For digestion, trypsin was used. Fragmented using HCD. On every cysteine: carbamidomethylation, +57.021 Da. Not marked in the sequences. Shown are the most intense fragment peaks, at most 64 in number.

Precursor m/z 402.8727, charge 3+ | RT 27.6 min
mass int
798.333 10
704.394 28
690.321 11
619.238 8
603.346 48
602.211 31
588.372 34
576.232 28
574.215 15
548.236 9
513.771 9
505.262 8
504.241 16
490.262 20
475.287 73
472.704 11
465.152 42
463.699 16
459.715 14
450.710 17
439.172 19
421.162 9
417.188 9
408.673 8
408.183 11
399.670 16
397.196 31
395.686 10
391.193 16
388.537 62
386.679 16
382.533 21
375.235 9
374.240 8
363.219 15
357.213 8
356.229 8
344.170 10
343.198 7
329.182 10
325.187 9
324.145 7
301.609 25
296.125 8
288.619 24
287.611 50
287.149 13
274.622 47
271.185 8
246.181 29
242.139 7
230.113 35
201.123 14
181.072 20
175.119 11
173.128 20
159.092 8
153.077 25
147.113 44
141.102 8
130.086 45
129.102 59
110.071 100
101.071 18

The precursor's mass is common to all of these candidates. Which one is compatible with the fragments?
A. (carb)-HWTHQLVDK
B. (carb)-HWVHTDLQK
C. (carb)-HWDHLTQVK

Selected: C, (carb)-HWDHLTQVK.

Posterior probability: 99%
Identified fragments: 101.071 [Imm-Q], 110.071 [Imm-H], 129.102 [y1-H2O], 130.086 [y1-NH3], 147.113 [y1], 153.077 [a1], 159.092 [Imm-W], 181.072 [b1], 246.181 [y2], 325.187 [int. LTQ-H2O], 329.182 [int. TQV], 343.198 [int. LTQ], 356.229 [y3-H2O], 357.213 [y3-NH3], 363.219 [y6^2+], 374.240 [y3], 397.196 [precursor-NH3^3+], 408.183 [b6-H2O^2+], 417.188 [b6^2+], 439.172 [int. WDH], 472.704 [b7-NH3^2+], 475.287 [y4], 505.262 [y8-NH3^2+], 513.771 [y8^2+], 588.372 [y5], 619.238 [b4]